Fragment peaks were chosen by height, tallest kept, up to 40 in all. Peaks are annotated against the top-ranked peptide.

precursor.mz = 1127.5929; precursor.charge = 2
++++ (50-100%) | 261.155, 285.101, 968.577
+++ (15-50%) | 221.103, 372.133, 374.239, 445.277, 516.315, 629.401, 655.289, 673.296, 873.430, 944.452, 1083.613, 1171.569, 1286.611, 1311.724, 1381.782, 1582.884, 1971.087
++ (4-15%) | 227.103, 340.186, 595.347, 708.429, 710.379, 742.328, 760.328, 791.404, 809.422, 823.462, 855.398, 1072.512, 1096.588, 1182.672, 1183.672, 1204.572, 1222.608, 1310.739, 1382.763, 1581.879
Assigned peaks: y2 +NK 261.155, y3 +I 374.239, y4 +A 445.277, y5 +A 516.315, y6 +L 629.401, y9 +PEI 968.577, y10 +D 1083.613, y11 +V 1182.672, y12 +Q 1310.739, y13 +A 1381.782, y15 +SL 1581.879, b2 +M[+15.9949]H 285.101, b3 +S 372.133, b6 +TSL 673.296, b7 +S 760.328, b9 +LA 944.452, b10 +Q 1072.512, b11 +V 1171.569, b12 +D 1286.611, b2-CH4SO 221.103, b6-H2O 655.289, b7-H2O 742.328, b8-H2O 855.398, b12-CH4SO 1222.608, internal PE 227.103, internal PEI 340.186, internal PEILAA 595.347, y11 13C 1183.672
Top hit: M[+15.9949]HSTSLSLAQVDPEILAAINK
Certainty: near certain
Modifications: oxidation on M1 | Molecular formula: C97H164N26O33S | Mass error: +1.7 ppm | Explained intensity: 80% | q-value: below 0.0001 | From protein: Serine hydroxymethyltransferase (glyA, Q6MLK1) | Location: 1-21 | Organism: Bdellovibrio bacteriovorus | Residues whose order the peaks leave open: M1-H2, T4-L6, P13-I15, N20-K21

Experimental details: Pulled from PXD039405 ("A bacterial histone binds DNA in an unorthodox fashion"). Recorded for this sample: organism: Bdellovibrio bacteriovorus; material: cells; extract: whole cell extract; method: Q Exactive, HCD, 120 min gradient. Proteolysis: trypsin. Acquired with HCD fragmentation.